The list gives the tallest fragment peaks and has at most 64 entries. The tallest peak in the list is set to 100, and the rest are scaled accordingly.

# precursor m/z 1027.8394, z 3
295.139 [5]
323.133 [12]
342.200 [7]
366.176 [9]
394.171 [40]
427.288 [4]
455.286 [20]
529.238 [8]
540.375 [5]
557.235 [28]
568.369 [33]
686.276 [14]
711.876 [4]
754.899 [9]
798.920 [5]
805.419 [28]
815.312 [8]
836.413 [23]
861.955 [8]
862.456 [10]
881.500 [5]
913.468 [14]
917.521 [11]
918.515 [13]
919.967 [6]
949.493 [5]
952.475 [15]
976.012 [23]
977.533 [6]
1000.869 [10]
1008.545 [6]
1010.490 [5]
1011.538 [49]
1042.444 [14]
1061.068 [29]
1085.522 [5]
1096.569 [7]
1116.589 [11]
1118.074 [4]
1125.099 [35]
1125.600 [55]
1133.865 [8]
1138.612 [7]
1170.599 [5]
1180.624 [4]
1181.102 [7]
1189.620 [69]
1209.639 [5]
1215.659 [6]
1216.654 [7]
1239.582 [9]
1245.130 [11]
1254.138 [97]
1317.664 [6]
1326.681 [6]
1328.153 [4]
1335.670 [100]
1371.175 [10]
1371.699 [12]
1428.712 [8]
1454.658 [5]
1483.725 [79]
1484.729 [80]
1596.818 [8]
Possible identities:
  EPGGAYEEQVADLITSGGFDKPVAAFISGR (prob. 90%)
Modifications: none
Formula: C137H209N35O46
Monoisotopic mass: 3080.5091 Da
Intensity explained: 62%
Cleavages seen: 14 of 29
Termini: one end was not made by the enzyme
What each peak is: 323.133 = b4-H2O; 342.200 = int DLI; 394.171 = b5-H2O; 557.235 = b6-H2O; 686.276 = b7-H2O; 754.899 = y15²⁺; 805.419 = y16²⁺; 815.312 = b8-H2O; 861.955 = y17²⁺; 862.456 = y17²⁺ M+1; 917.521 = y9; 918.515 = y18²⁺; 952.475 = y28³⁺; 976.012 = y19²⁺; 1011.538 = y20²⁺; 1042.444 = b10-H2O; 1061.068 = y21²⁺; 1116.589 = y22-NH3²⁺; 1125.099 = y22²⁺; 1125.600 = y22²⁺ M+1; 1180.624 = y23-H2O²⁺; 1181.102 = y23-NH3²⁺; 1189.620 = y23²⁺; 1245.130 = y24-H2O²⁺; 1254.138 = y24²⁺; 1326.681 = y25-H2O²⁺; 1335.670 = y25²⁺; 1371.175 = y26²⁺

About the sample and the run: Enzyme: trypsin. Data were collected with CID fragmentation on LTQ Orbitrap Velos.